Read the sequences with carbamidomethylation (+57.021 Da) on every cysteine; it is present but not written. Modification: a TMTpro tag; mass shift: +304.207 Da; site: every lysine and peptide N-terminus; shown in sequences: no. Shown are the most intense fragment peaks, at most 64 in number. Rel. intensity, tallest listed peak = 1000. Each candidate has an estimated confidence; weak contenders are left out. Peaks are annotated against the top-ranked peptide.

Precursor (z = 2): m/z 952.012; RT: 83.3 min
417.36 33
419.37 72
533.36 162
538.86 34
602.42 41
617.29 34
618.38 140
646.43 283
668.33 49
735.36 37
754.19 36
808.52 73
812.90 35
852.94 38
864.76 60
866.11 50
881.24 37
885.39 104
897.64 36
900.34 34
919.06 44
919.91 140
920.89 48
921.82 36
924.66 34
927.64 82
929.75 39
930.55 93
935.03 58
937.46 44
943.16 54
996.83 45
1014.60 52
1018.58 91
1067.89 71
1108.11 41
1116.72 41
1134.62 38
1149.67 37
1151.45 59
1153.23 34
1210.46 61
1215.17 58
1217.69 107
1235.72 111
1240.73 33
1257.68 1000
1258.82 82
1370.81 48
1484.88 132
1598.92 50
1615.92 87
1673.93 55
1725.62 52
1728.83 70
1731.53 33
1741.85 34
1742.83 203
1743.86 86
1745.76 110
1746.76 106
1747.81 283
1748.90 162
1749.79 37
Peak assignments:
ion	m/z
y3	417.36
y5	617.29
y7	885.39
y10	1257.68
y12	1484.88
b1	419.37
b2	533.36
b3	646.43
b6	1018.58
b7	1149.67
b11	1615.92
b12	1728.83
y10-NH3	1240.73
b11-NH3	1598.92
a3	618.38
precursor-H2O++	943.16
y10 isotope	1258.82
Leading candidate: NNIPFQMHTVELR [99%]
Elemental formula: C78[13C]7H136N22[15N]2O23S
Explained intensity: 44%
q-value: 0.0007
Protein: Glutathione S-transferase theta-1 (Gstt1, Q64471)
Residues: 24-36
Taxon: Mus musculus

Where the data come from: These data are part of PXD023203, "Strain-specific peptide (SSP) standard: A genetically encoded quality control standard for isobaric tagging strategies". Sample from Mus musculus. Sample conditions: material: liver; mixed channels: liver from 8 mouse strains (129S1/SvImJ, A/J, C57BL/6J, CAST/EiJ, NOD/ShiLtJ, NZO/HlLtJ, PWK/PhJ, WSB/EiJ). For digestion, trypsin was used. Mass spectrometer: Orbitrap Eclipse. Fragmentation method: CID. Fragment tolerance: 0.5 m/z.